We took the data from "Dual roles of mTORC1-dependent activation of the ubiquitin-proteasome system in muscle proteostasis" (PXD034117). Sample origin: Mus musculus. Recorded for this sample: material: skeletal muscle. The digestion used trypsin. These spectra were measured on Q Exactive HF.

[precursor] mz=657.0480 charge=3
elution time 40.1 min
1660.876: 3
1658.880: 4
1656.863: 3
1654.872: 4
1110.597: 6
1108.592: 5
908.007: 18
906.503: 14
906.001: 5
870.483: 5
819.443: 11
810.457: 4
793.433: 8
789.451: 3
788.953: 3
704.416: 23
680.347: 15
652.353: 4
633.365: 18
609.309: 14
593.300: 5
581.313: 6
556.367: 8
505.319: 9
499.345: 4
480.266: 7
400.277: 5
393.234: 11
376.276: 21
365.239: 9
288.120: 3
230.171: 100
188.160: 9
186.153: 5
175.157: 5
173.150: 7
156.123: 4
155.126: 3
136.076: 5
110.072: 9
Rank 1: [TMT6plex]-YSEALK[TMT6plex]DAQEK[TMT6plex]
Certainty: 99%
Molecular formula: C79[13C]12H148N17[15N]3O27
Calculated monoisotopic mass: 1968.1136 Da
Precursor mass error: +4.3 ppm
Explained intensity: 62%
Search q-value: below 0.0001
Neutral mass: 1968.122 Da
Order taken from the database: A8-Q9
Peak labels: 136.076 imm(Y), 230.171 cleaved tag, 288.120 internal SEA, 365.239 a1, 376.276 y1, 393.234 b1, 480.266 b2, 505.319 y2, 581.313 a3, 609.309 b3, 652.353 a4, 680.347 b4, 704.416 y4, 788.953 y10++, 789.451 y10++ isotope, 793.433 b5, 819.443 y5